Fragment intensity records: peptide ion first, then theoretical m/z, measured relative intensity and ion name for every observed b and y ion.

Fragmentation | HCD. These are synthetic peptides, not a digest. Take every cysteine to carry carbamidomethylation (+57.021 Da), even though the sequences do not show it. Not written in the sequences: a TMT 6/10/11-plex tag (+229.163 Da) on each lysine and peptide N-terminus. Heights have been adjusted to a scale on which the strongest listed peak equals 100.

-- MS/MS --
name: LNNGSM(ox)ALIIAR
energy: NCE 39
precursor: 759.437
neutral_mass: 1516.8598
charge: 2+
#mz | INTENSITY | Annotation
175.1190 | 100 | y1+
246.1561 | 19 | y2+
343.2543 | 69 | b1+
359.2401 | 18 | y3+
457.2972 | 37 | b2+
472.3242 | 9 | y4+
571.3401 | 19 | b3+
585.4083 | 4 | y5+
628.3616 | 17 | b4+
656.4454 | 25 | y6+
715.3936 | 17 | b5+
862.4290 | 7 | b6+
933.4661 | 20 | b7+
1046.5502 | 15 | b8+
1159.6343 | 8 | b9+
1175.6201 | 4 | y11+

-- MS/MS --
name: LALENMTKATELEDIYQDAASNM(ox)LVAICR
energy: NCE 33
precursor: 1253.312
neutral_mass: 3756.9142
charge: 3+
#mz | INTENSITY | Annotation
175.1190 | 27 | y1+
335.1496 | 14 | y2+
343.2543 | 9 | b1+
414.2914 | 14 | b2+
448.2337 | 9 | y3+
519.2708 | 32 | y4+
527.3754 | 9 | b3+
618.3392 | 5 | y5+
656.4180 | 9 | b4+
680.4072 | 14 | b8++
715.9257 | 9 | b9++
766.4495 | 14 | b10++
770.4610 | 5 | b5+
830.9708 | 32 | b11++
887.5129 | 23 | b12++
952.0342 | 27 | b13++
1009.5477 | 100 | b14++
1066.0897 | 45 | b15++
1079.5336 | 14 | y9+
1150.5707 | 9 | y10+
1211.6506 | 18 | b17++
1221.6078 | 23 | y11+
1269.1641 | 32 | b18++
1304.6826 | 5 | b19++
1336.6348 | 5 | y12+
1340.2012 | 14 | b20++
1464.6934 | 9 | y13+

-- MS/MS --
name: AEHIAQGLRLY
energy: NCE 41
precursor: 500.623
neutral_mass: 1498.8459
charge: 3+
#mz | INTENSITY | Annotation
182.0812 | 2 | y1+
284.1581 | 16 | b3++
295.1652 | 2 | y2+
301.2073 | 14 | b1+
340.7001 | 2 | b4++
430.2499 | 100 | b2+
451.2664 | 2 | y3+
468.7587 | 1 | b7++
564.3504 | 2 | y4+
567.3088 | 63 | b3+
621.3719 | 14 | y5+
680.3929 | 2 | b4+
749.4304 | 14 | y6+
751.4300 | 1 | b5+
820.4676 | 34 | y7+
933.5516 | 4 | y8+

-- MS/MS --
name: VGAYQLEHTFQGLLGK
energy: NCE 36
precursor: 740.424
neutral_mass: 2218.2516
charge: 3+
#mz | INTENSITY | Annotation
329.2386 | 11 | b1+
376.2757 | 18 | y1+
386.2601 | 4 | b2+
433.2972 | 70 | y2+
457.2972 | 17 | b3+
546.3813 | 56 | y3+
564.3060 | 50 | b8++
614.8298 | 51 | b9++
620.3605 | 20 | b4+
659.4653 | 20 | y4+
688.3640 | 12 | b10++
716.4868 | 80 | y5+
748.4191 | 52 | b5+
752.3933 | 22 | b11++
780.9041 | 26 | b12++
837.4460 | 9 | b13++
844.5453 | 37 | y6+
861.5032 | 35 | b6+
893.9881 | 3 | b14++
946.0174 | 3 | y15++
990.5458 | 100 | b7+
1092.6615 | 30 | y8+
1127.6046 | 7 | b8+
1228.6523 | 2 | b9+
1229.7203 | 7 | y9+
1358.7629 | 3 | y10+

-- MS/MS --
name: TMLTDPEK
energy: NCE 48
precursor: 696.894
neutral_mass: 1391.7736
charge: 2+
#mz | INTENSITY | Annotation
331.2179 | 100 | b1+
376.2757 | 33 | y1+
462.2584 | 42 | b2+
505.3183 | 11 | y2+
575.3424 | 9 | b3+
602.3711 | 21 | y3+
676.3901 | 3 | b4+
791.4171 | 4 | b5+

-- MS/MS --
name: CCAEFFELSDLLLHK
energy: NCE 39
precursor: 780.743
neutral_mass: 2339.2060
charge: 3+
#mz | INTENSITY | Annotation
257.1710 | 47 | y2++
313.7130 | 15 | y3++
370.2550 | 5 | y4++
376.2757 | 80 | y1+
390.2009 | 6 | b1+
426.7971 | 4 | y5++
484.3105 | 2 | y6++
513.3347 | 100 | y2+
527.8265 | 3 | y7++
550.2315 | 6 | b2+
621.2686 | 10 | b3+
626.4187 | 50 | y3+
739.5027 | 20 | y4+
750.3112 | 58 | b4+
852.5869 | 8 | y5+
897.3796 | 57 | b5+
967.6138 | 3 | y6+
1044.4480 | 18 | b6+
1054.6458 | 9 | y7+
1167.7299 | 3 | y8+
1173.4906 | 29 | b7+
1286.5747 | 3 | b8+
1488.6337 | 8 | b10+
1601.7178 | 2 | b11+

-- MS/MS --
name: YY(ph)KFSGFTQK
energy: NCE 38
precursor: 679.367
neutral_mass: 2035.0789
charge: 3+
#mz | INTENSITY | Annotation
303.1946 | 3 | y3++
376.2757 | 100 | y1+
393.2336 | 32 | b1+
448.7556 | 3 | y6++
497.2642 | 13 | b3++
504.3343 | 50 | y2+
570.7984 | 34 | b4++
605.3820 | 54 | y3+
614.3144 | 22 | b5++
636.2632 | 11 | b2+
642.8251 | 20 | b6++
700.9188 | 13 | y8++
716.3593 | 32 | b7++
752.4504 | 21 | y4+
766.8832 | 6 | b8++
809.4719 | 39 | y5+
822.4336 | 27 | y9++
830.9125 | 14 | b9++
896.5039 | 36 | y6+
1043.5723 | 22 | y7+
1431.7114 | 4 | b7+

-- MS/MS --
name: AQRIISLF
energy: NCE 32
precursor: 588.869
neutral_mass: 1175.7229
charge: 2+
#mz | INTENSITY | Annotation
166.0863 | 28 | y1+
279.1703 | 18 | y2+
301.2073 | 11 | b1+
349.7292 | 16 | b4++
366.2024 | 5 | y3+
406.2712 | 30 | b5++
429.2659 | 7 | b2+
449.7872 | 85 | b6++
506.3293 | 100 | b7++
698.4510 | 5 | b4+
748.4716 | 5 | y6+
811.5352 | 16 | b5+
876.5302 | 19 | y7+
898.5671 | 21 | b6+
1011.6512 | 13 | b7+

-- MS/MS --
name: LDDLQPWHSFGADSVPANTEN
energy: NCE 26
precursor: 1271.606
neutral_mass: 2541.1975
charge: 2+
#mz | INTENSITY | Annotation
343.2543 | 2 | b1+
458.2812 | 8 | b2+
477.1940 | 2 | y4+
573.3082 | 13 | b3+
645.2839 | 100 | y6+
686.3922 | 3 | b4+
744.3522 | 3 | y7+
798.9041 | 1 | b12++
814.4508 | 20 | b5+
831.3843 | 5 | y8+
856.4175 | 5 | b13++
899.9335 | 3 | b14++
946.4113 | 1 | y9+
949.4677 | 11 | b15++
997.9941 | 2 | b16++
1033.5127 | 5 | b17++
1074.4698 | 2 | y11+
1090.5342 | 6 | b18++
1097.5829 | 4 | b7+
1141.0580 | 3 | b19++
1205.5792 | 10 | b20++
1234.6418 | 6 | b8+
1308.5702 | 1 | y13+
1321.6738 | 2 | b9+
1468.7422 | 1 | b10+
1711.8278 | 1 | b13+
1897.9282 | 3 | b15+

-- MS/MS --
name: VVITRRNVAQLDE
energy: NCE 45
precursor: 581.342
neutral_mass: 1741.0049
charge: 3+
#mz | INTENSITY | Annotation
148.0604 | 91 | y1+
263.0874 | 65 | y2+
329.2386 | 76 | b1+
376.1714 | 4 | y3+
399.7736 | 11 | b5++
428.3070 | 100 | b2+
477.8241 | 20 | b6++
534.8456 | 15 | b7++
541.3911 | 33 | b3+
584.3798 | 28 | b8++
619.8984 | 76 | b9++
642.4388 | 13 | b4+
683.9277 | 28 | b10++
740.4697 | 7 | b11++
944.4796 | 4 | y8+

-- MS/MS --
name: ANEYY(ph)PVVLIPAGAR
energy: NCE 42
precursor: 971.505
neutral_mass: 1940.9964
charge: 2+
#mz | INTENSITY | Annotation
175.1190 | 48 | y1+
246.1561 | 6 | y2+
301.2073 | 51 | b1+
303.1775 | 12 | y3+
374.2146 | 7 | y4+
415.2502 | 45 | b2+
471.2674 | 100 | y5+
544.2928 | 79 | b3+
584.3515 | 21 | y6+
697.4355 | 22 | y7+
707.3562 | 62 | b4+
796.5040 | 12 | y8+
895.5724 | 5 | y9+
950.3858 | 48 | b5+
992.6251 | 45 | y10+
1047.4386 | 3 | b6+
1146.5070 | 14 | b7+
1235.6548 | 5 | y11+
1245.5754 | 8 | b8+
1358.6595 | 4 | b9+
1398.7181 | 3 | y12+

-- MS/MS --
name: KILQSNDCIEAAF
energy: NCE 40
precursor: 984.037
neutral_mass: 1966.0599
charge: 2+
#mz | INTENSITY | Annotation
166.0863 | 9 | y1+
237.1234 | 4 | y2+
571.8685 | 15 | b6++
587.4281 | 23 | b1+
629.3820 | 100 | b7++
700.5121 | 13 | b2+
709.3973 | 48 | b8++
765.9393 | 7 | b9++
813.5963 | 13 | b3+
830.4606 | 9 | b10++
941.6548 | 12 | b4+
1028.6869 | 3 | b5+
1142.7297 | 5 | b6+
1257.7567 | 13 | b7+
1417.7874 | 3 | b8+